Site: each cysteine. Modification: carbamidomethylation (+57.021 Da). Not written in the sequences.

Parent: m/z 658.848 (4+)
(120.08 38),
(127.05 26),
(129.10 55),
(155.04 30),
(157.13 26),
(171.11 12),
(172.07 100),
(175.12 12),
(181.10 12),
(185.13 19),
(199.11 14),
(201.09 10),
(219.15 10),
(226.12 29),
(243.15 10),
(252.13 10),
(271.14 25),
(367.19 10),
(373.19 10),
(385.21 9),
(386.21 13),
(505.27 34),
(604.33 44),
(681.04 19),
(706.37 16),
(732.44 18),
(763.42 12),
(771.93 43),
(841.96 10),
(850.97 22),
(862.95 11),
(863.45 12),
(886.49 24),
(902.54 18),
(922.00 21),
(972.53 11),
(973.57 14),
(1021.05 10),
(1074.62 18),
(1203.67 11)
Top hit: GNVFSSPTAAGTPNKETAGLKVGVSSR (prob. 99%)
Modified residues: none
Explained intensity: 67%
Backbone bonds with an ion: 15 of 26
Residues the ladder does not order: G1-N2, F4-S6, G11-T12, P13-K15, T17-A18, G19-L20, G23-S26
Peak identities:
172.07  b2
604.33  y6
771.93  y15^2
120.08  imm F
505.27  y5
155.04  b2-NH3
271.14  b3
886.49  y18^2
850.97  y17^2
922.00  y19^2
681.04  y21^3
902.54  y9
732.44  y7
1074.62  y11
199.11  int(PT)
175.12  y1
171.11  int(GL)
181.10  int(PT-H2O)
763.42  y15-NH3^2
1203.67  y12
972.53  y20^2
1021.05  y21^2
841.96  y17-H2O^2
243.15  a3

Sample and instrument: Biological source: Homo sapiens. Sample conditions: material: primary fibroblasts; treatment: untreated control; extract: nuclear protein fraction; method: LC-MS/MS Q Exactive, data-dependent, label-free. The digest was prepared with trypsin. Fragmentation used: HCD.